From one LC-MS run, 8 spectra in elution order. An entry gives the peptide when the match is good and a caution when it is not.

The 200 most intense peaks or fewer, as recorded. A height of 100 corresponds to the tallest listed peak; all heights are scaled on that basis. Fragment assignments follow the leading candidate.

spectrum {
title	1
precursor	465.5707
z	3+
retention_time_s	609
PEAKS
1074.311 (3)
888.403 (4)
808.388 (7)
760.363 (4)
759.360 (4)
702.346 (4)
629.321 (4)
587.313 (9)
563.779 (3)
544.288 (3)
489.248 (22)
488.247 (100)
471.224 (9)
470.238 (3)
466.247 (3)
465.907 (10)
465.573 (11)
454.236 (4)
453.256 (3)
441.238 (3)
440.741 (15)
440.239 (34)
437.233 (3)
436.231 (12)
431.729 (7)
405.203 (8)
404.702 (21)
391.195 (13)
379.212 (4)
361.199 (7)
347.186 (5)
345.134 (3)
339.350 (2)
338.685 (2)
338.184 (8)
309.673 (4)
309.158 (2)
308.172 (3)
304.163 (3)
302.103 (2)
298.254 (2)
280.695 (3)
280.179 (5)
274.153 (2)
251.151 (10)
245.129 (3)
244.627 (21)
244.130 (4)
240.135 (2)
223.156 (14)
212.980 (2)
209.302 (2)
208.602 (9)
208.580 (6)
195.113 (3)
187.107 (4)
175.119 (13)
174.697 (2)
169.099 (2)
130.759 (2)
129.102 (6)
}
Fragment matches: 175.12 y1 +R, 304.16 y2 +E, 391.20 y3 +S, 488.25 y4 +P, 244.63 y4^2+, 587.31 y5 +V, 702.35 y6 +D, 888.40 y7 +E(+57.02), 629.32 y10^2+ +IQK, 251.15 b2 +HI, 379.21 b3 +Q, 347.19 b5^2+ +KE(+57.02), 808.39 b6 +D, 404.70 b6^2+, 454.24 b7^2+ +V, 470.24 y4-H2O, 471.22 y4-NH3, 563.78 y9-H2O^2+, 361.20 b3-H2O, 338.18 b5-H2O^2+, 223.16 a2, 465.57 parent^3+, 245.13 y4^2+ 13C, 338.69 b5-H2O^2+ 13C, 405.20 b6^2+ 13C, 465.91 parent^3+ 13C, 489.25 y4 13C
Suggested sequence: HIQKE(+57.02)DVPSER (confidence 50%) / HIQKED(+57.02)VPSER (confidence 20%)
Localization is not certain.

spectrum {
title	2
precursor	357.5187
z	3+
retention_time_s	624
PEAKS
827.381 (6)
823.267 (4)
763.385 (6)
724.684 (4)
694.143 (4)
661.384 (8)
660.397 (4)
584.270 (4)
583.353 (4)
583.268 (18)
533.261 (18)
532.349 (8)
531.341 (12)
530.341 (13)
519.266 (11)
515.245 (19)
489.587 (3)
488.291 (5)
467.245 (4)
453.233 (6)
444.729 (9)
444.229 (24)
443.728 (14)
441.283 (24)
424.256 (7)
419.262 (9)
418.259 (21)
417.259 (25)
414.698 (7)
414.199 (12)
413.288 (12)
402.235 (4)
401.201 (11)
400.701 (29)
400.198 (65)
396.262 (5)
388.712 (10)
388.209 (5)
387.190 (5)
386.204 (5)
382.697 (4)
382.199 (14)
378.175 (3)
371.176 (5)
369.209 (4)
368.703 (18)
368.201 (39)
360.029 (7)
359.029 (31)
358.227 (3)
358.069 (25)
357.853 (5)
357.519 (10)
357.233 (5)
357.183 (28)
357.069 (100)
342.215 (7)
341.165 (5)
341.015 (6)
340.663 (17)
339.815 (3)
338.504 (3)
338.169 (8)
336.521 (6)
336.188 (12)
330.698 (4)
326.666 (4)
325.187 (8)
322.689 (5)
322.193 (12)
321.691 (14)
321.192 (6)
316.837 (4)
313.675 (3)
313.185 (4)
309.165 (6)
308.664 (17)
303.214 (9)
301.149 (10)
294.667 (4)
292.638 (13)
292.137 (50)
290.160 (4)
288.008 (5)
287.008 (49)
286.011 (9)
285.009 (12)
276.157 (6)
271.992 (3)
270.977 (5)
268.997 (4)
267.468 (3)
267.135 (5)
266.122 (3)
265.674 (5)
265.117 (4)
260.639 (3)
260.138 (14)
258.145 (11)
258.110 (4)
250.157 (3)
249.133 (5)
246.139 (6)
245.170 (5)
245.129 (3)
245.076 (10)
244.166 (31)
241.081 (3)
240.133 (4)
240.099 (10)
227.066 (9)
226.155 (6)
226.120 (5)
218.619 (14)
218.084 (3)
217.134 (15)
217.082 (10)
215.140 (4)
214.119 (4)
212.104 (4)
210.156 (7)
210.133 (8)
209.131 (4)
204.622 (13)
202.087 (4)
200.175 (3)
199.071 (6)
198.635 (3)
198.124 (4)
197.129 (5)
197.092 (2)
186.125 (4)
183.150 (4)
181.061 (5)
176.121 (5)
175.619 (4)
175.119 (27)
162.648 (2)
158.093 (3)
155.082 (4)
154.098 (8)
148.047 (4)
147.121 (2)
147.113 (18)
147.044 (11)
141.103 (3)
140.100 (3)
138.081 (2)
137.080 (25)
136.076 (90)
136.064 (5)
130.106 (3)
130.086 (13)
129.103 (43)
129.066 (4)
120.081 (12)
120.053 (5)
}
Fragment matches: 147.11 y1 +K, 244.17 y2 +P, 488.29 y4 +PF, 226.12 y5^3+ +M(+57.02), 467.25 y7^2+ +KE, 583.27 b4, 292.14 b4^2+, 340.66 b5^2+ +P, 827.38 b6 +F, 414.20 b6^2+, 129.10 y1-H2O, 130.09 y1-NH3, 226.16 y2-H2O, 249.13 b2-NH3, 378.18 b3-NH3, 357.52 parent^3+, 120.08 Imm-F, 130.11 y1-H2O 13C, 245.17 y2 13C, 292.64 b4^2+ 13C, 341.17 b5^2+ 13C, 357.85 parent^3+ 13C, 414.70 b6^2+ 13C, 584.27 b4 13C
Suggested sequence: HKEM(+57.02)PFPK (confidence 20%) / HKE(+57.02)MPFPK (confidence 20%)
Localization is not certain.

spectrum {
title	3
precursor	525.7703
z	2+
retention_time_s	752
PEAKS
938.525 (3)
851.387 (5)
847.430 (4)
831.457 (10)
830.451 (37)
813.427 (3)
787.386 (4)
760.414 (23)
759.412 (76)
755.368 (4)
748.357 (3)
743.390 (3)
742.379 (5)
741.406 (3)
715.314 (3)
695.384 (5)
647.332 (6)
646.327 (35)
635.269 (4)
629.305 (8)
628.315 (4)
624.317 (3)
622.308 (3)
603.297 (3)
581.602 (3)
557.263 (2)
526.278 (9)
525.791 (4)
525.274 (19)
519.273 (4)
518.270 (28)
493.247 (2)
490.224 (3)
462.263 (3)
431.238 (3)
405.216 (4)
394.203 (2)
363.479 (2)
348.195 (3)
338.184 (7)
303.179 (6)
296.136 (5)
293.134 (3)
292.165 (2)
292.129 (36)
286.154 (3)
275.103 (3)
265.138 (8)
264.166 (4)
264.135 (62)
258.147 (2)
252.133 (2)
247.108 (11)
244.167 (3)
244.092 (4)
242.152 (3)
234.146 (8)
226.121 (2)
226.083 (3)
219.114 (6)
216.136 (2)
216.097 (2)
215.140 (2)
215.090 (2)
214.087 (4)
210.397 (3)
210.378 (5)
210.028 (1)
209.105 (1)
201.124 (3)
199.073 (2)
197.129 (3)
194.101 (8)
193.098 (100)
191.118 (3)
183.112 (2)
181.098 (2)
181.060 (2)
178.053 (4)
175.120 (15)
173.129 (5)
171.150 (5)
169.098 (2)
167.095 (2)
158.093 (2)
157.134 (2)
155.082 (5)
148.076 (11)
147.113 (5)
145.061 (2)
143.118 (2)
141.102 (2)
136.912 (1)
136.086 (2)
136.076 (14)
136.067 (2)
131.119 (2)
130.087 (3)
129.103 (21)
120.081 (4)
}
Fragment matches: 175.12 y1 +R, 303.18 y2 +Q, 431.24 y3 +Q, 518.27 y4 +S, 646.33 y5 +Q, 759.41 y6 +L, 830.45 y7 +A, 292.13 b2 +(+57.02)-YA, 405.22 b3 +L, 158.09 y1-NH3, 286.15 y2-NH3, 628.32 y5-H2O, 629.31 y5-NH3, 741.41 y6-H2O, 813.43 y7-NH3, 193.10 a1, 264.14 a2, 216.10 int QS, 242.15 int LQ, 136.08 Imm-Y, 194.10 a1 13C, 265.14 a2 13C, 293.13 b2 13C, 519.27 y4 13C, 647.33 y5 13C, 760.41 y6 13C, 831.46 y7 13C
Suggested sequence: (+57.02)-YALQSQQR (confidence 80%)

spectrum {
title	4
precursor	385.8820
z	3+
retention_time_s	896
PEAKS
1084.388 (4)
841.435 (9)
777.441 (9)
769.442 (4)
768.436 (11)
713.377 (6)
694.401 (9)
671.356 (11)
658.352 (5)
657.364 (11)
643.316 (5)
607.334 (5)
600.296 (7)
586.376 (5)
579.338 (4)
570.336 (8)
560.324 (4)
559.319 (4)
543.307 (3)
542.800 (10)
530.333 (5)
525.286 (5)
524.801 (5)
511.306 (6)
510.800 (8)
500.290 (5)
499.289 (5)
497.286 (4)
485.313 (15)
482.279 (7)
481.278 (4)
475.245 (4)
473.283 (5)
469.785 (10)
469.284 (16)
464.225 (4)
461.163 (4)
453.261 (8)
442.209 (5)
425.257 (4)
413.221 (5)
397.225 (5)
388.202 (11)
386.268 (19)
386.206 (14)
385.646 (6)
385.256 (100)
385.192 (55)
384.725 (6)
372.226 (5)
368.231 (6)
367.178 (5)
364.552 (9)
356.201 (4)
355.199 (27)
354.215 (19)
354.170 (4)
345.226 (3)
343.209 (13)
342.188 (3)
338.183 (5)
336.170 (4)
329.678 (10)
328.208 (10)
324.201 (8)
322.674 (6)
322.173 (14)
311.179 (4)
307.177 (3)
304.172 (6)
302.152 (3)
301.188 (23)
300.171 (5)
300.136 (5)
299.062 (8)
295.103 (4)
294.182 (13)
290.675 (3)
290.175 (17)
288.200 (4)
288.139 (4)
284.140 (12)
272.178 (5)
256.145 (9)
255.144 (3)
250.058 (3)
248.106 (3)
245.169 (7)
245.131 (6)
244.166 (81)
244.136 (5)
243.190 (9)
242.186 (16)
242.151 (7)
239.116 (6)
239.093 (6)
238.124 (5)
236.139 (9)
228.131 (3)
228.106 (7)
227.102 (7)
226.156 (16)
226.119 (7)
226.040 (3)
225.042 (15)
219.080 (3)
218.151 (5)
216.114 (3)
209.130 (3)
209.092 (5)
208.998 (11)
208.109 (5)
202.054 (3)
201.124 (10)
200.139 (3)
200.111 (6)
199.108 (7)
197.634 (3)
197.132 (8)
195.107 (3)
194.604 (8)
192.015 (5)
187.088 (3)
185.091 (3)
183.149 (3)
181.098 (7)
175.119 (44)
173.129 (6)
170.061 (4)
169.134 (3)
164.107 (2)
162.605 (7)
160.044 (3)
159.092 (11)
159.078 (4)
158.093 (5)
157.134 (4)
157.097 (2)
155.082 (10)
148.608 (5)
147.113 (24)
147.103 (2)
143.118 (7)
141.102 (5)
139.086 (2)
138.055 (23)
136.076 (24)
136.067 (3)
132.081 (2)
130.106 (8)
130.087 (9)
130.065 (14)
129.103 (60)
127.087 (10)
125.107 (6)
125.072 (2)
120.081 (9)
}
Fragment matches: 147.11 y1 +K, 244.17 y2 +P, 372.23 y3 +Q, 485.31 y4 +I, 768.44 y6 +PW, 388.20 b3 +(+57.02)-AMK, 194.60 b3^2+, 336.17 b5^2+ +PW, 129.10 y1-H2O, 130.09 y1-NH3, 226.16 y2-H2O, 354.22 y3-H2O, 355.20 y3-NH3, 159.09 Imm-W, 130.11 y1-H2O 13C, 195.11 b3^2+ 13C, 245.17 y2 13C, 356.20 y3-NH3 13C, 769.44 y6 13C
Suggested sequence: (+57.02)-AMKPWIQPK (confidence 40%) / AMK(+57.02)PWIQPK (confidence 20%) / AM(+57.02)KPWIQPK (confidence 15%)
Localization is not certain.

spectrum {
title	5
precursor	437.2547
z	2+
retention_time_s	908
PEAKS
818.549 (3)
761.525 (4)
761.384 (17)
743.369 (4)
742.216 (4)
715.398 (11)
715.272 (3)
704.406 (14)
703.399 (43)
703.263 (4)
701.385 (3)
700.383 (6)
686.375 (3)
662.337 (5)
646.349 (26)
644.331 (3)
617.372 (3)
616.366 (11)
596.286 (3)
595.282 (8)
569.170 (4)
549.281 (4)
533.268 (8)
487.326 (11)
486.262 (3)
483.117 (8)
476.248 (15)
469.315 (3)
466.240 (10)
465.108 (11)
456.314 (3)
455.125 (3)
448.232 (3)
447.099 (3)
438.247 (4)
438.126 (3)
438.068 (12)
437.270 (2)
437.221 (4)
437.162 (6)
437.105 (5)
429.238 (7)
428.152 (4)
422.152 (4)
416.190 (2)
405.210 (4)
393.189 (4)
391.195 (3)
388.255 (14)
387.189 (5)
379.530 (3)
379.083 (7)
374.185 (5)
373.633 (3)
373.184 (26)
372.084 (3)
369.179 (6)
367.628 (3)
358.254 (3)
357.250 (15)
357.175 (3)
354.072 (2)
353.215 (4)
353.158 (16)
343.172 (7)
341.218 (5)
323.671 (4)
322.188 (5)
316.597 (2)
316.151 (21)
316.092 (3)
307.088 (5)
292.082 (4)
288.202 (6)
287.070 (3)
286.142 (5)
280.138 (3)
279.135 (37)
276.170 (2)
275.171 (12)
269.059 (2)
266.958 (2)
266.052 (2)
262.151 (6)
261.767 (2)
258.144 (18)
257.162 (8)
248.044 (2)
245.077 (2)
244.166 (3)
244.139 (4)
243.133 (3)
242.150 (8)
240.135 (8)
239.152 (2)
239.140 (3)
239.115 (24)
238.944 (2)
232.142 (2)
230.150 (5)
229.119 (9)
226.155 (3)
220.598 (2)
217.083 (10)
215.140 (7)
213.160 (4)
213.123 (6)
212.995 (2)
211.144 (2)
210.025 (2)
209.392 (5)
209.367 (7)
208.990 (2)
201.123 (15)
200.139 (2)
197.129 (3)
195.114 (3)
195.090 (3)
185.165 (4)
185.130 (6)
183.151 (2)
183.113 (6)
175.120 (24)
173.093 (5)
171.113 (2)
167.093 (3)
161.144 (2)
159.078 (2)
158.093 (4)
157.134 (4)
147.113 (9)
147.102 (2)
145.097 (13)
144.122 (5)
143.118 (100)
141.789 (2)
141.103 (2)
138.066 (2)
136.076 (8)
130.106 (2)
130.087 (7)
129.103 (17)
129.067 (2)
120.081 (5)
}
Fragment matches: 147.11 y1 +K, 275.17 y2 +Q, 388.26 y3 +L, 487.33 y4 +V, 244.17 y4^2+, 616.37 y5 +E, 703.40 y6 +S, 171.11 b1 +(+57.02)-I, 258.14 b2 +S, 387.19 b3 +E, 486.26 b4 +V, 129.10 y1-H2O, 130.09 y1-NH3, 257.16 y2-H2O, 469.32 y4-H2O, 686.38 y6-NH3, 240.14 b2-H2O, 369.18 b3-H2O, 143.12 a1, 230.15 a2, 316.15 int SEV, 341.22 int VLQ, 429.24 int SEVL, 130.11 y1-H2O 13C, 144.12 a1 13C, 617.37 y5 13C, 704.41 y6 13C
Suggested sequence: (+57.02)-ISEVLQK (confidence 85%)
Elemental formula: C38H68N10O13

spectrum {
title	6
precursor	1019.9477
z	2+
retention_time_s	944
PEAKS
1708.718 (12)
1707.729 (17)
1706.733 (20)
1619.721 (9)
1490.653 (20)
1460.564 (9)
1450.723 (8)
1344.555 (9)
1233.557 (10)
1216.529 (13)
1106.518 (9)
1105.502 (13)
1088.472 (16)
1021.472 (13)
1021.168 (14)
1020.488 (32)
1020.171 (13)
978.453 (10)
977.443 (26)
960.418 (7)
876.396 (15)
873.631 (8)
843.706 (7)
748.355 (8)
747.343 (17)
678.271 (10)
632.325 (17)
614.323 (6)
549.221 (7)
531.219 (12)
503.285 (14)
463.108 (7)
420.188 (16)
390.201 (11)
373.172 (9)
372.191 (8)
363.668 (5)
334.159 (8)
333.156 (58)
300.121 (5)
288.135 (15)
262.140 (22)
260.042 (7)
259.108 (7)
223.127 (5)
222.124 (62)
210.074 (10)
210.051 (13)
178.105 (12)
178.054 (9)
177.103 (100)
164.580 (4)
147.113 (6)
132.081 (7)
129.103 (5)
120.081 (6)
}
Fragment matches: 147.11 y1 +K, 262.14 y2 +D, 390.20 y3 +Q, 503.29 y4 +L, 632.33 y5 +E, 747.34 y6 +D, 876.40 y7 +E, 977.44 y8 +T, 1105.50 y9 +Q, 1233.56 y10 +Q, 1490.65 y12 +EQ, 1619.72 y13 +E, 1706.73 y14 +S, 333.16 b2 +(+57.02)-FQ, 420.19 b3 +S, 549.22 b4 +E, 678.27 b5 +E, 129.10 y1-H2O, 372.19 y3-H2O, 373.17 y3-NH3, 614.32 y5-H2O, 960.42 y8-NH3, 1088.47 y9-NH3, 1216.53 y10-NH3, 531.22 b4-H2O, 177.10 a1, 120.08 Imm-F, 178.11 a1 13C, 334.16 b2 13C, 978.45 y8 13C, 1707.73 y14 13C
Suggested sequence: (+57.02)-FQSEEQQQTEDELQDK (confidence 70%)

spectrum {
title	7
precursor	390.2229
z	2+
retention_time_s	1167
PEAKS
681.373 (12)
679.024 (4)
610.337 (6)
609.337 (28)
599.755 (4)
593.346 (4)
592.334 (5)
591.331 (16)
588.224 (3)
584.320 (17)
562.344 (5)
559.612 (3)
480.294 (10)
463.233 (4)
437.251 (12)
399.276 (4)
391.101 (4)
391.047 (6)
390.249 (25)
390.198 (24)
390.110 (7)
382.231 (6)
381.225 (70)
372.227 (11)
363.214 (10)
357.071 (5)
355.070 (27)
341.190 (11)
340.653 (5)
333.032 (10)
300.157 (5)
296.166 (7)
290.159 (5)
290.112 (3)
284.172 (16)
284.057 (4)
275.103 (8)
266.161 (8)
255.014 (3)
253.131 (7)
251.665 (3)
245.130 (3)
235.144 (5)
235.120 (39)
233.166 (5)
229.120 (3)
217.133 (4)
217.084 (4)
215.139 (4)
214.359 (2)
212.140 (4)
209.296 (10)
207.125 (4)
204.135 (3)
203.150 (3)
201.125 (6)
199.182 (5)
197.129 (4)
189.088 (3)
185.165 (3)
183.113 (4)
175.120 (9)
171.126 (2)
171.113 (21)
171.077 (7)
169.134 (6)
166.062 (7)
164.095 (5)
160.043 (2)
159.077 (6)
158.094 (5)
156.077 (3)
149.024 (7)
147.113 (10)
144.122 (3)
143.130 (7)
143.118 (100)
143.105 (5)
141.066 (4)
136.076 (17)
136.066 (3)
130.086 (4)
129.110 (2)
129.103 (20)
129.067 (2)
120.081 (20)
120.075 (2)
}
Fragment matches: 147.11 y1 +K, 284.17 y2 +H, 381.23 y3 +P, 480.29 y4 +V, 609.34 y5 +E, 171.11 b2 +GI, 300.16 b3 +E, 129.10 y1-H2O, 130.09 y1-NH3, 266.16 y2-H2O, 363.21 y3-H2O, 591.33 y5-H2O, 296.17 y5-H2O^2+, 143.12 a2, 463.23 int EVPH, 144.12 a2 13C, 382.23 y3 13C, 592.33 y5-H2O 13C, 610.34 y5 13C
Suggested sequence: GIEVPHK (confidence 98%)
Elemental formula: C35H58N10O10

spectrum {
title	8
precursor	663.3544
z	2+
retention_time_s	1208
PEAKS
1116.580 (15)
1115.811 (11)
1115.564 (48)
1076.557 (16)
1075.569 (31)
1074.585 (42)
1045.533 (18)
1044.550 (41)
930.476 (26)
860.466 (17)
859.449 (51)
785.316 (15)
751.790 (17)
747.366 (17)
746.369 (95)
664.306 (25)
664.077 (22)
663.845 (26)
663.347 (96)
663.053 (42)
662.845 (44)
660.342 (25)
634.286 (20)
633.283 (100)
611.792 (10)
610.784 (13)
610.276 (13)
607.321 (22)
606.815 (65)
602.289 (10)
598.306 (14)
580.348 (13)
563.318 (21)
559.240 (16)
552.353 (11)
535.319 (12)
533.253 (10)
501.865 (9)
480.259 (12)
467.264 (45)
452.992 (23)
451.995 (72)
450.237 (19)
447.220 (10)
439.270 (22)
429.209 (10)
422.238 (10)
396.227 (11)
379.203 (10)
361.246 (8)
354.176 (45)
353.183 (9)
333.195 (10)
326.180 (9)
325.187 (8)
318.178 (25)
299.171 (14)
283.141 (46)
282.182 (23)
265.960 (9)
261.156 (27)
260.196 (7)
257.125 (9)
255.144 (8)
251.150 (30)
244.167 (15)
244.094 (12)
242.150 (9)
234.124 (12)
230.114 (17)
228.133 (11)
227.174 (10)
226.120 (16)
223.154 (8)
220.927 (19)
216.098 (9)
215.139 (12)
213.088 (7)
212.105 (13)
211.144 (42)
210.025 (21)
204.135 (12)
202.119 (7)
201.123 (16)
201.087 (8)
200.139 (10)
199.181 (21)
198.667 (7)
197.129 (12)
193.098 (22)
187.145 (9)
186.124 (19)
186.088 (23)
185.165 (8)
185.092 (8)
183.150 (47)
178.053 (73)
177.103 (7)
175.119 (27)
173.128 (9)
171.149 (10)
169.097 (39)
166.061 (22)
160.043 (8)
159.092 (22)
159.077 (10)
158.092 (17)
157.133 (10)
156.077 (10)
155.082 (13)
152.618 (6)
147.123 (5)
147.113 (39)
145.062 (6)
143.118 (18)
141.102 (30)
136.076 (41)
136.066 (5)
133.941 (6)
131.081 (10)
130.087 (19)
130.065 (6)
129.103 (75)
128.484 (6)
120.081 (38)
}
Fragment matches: 147.11 y1 +K, 261.16 y2 +N, 447.22 y3 +E(+57.02), 633.28 y5 +GE, 746.37 y6 +L, 859.45 y7 +L, 1115.56 y10 +ANA, 606.82 y11^2+ +P, 211.14 b2 +LP, 282.18 b3 +A, 396.23 b4 +N, 467.26 b5 +A, 580.35 b6 +L, 129.10 y1-H2O, 130.09 y1-NH3, 429.21 y3-H2O, 559.24 y4-NH3, 598.31 y11-NH3^2+, 379.20 b4-NH3, 450.24 b5-NH3, 563.32 b6-NH3, 183.15 a2, 439.27 a5, 552.35 a6, 257.13 int ANA, 283.14 int PAN, 299.17 int NAL, 354.18 int PANA, 607.32 y11^2+ 13C, 634.29 y5 13C, 747.37 y6 13C
Suggested sequence: LPANALLGEE(+57.02)NK (confidence 70%)

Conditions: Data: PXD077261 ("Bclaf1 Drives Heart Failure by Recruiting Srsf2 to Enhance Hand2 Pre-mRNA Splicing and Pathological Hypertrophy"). The analysed material came from Mus musculus. Digestion: trypsin. Instrument: Q Exactive (fragmentation by HCD).